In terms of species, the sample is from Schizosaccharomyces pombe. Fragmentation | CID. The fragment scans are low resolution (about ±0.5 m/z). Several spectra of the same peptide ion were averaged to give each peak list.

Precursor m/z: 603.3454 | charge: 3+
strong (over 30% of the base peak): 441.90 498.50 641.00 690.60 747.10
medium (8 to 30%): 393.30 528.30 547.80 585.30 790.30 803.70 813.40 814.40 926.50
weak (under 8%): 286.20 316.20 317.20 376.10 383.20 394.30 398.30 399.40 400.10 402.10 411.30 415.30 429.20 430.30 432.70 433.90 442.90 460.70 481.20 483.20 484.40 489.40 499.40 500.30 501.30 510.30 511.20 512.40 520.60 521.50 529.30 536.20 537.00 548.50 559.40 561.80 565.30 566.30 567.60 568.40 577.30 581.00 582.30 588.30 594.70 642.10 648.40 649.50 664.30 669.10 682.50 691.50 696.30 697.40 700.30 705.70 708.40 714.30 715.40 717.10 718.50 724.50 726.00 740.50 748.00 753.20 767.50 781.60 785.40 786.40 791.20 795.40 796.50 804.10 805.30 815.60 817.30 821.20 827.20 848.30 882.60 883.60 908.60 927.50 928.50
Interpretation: SDILVWVLPHQFVVR
How sure: 0.99
Not ruled out: none in contention
Theoretical neutral mass: 1807.0145 Da
Matched intensity: 70%
From protein: Glycerol-3-phosphate dehydrogenase [NAD(+)] 2 (gpd2, Q09845)
Location: 112-126
Annotated peaks: 316.20 (b3); 393.30 (y6^2+); 429.20 (b4); 430.30 (b4 isotope); 441.90 (y7^2+); 498.50 (y8^2+); 510.30 (b5-H2O); 511.20 (b5-H2O isotope); 528.30 (b5); 529.30 (b5 isotope); 547.80 (y9^2+); 641.00 (y10^2+); 648.40 (y5); 649.50 (y5 isotope); 690.60 (y11^2+); 714.30 (b6); 715.40 (b6 isotope); 747.10 (y12^2+); 785.40 (y6); 786.40 (y6 isotope); 803.70 (y13^2+); 813.40 (b7); 814.40 (b7 isotope); 926.50 (b8); 927.50 (b8 isotope)